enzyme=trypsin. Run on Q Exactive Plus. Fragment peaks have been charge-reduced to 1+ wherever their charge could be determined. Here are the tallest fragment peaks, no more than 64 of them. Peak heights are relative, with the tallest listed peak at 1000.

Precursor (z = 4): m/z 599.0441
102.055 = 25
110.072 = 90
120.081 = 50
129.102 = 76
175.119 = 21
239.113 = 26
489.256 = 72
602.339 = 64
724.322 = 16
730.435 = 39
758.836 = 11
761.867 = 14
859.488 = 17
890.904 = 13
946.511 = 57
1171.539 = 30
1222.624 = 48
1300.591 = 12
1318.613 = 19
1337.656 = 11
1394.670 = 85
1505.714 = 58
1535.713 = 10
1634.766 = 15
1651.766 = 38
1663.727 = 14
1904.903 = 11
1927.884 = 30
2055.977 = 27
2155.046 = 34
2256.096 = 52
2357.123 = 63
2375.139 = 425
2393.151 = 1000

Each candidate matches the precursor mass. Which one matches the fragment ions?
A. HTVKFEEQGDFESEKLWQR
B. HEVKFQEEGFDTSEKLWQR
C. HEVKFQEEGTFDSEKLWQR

It's A: HTVKFEEQGDFESEKLWQR. The matched b and y ions number 21 for A, 10 for B and 10 for C.

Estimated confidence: firm
Fragment matches:
2393.151  p
110.072  imm. H
1394.670  y11
489.256  y3
602.339  y4
1505.714  y12-NH3
946.511  y7
2256.096  y18
120.081  imm. F
1222.624  y9
730.435  y5
1651.766  y13
2155.046  y17
1927.884  y15
1171.539  b10
2055.977  y16
239.113  b2
102.055  imm. E
175.119  y1
1318.613  b11
724.322  b12++
761.867  y12++
1663.727  b14
890.904  y14++
1300.591  b11-H2O
758.836  b13-H2O++
1904.903  b16
1337.656  y10